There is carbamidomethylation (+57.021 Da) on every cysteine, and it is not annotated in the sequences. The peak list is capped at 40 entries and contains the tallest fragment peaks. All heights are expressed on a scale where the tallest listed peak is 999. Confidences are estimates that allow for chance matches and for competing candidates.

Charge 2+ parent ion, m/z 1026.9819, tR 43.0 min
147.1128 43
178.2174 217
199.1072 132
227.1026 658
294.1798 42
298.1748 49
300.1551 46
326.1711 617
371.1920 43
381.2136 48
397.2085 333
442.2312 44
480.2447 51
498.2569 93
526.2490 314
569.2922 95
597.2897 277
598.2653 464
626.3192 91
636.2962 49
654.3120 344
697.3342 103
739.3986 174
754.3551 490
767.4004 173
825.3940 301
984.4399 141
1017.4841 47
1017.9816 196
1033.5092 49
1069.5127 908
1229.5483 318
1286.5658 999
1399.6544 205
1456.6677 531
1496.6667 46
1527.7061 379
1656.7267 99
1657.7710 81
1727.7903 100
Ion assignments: y12 = 1286.5658, y10 = 1069.5127, b2 = 227.1026, b3 = 326.1711, y14 = 1456.6677, y7 = 754.3551, y5 = 598.2653, y15 = 1527.7061, b7 = 654.3120, b4 = 397.2085, y11 = 1229.5483, b5 = 526.2490, y8 = 825.3940, b6 = 597.2897, y13 = 1399.6544, p-H2O++ = 1017.9816, a8 = 739.3986, b8 = 767.4004, b10 = 984.4399, a2 = 199.1072, y6 = 697.3342, y17 = 1727.7903, a6 = 569.2922, a5 = 498.2569, a7 = 626.3192, b7-H2O = 636.2962, a3 = 298.1748, y3 = 381.2136, EVA internal = 300.1551, VAEA internal = 371.1920, y1 = 147.1128, y2 = 294.1798
Suggested sequence: PEVAEAGIGCPFAGVGCSFK
Probability correct: 99%
Calculated monoisotopic mass: 2051.9445 Da
Explained intensity: 93%
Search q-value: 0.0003
Neutral mass: 2051.949 Da

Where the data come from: Sample details: run type: standard; material: synthetic tryptic peptide pool. Precursors were fragmented using HCD; instrument: Orbitrap Fusion ETD. Source: synthetic peptides.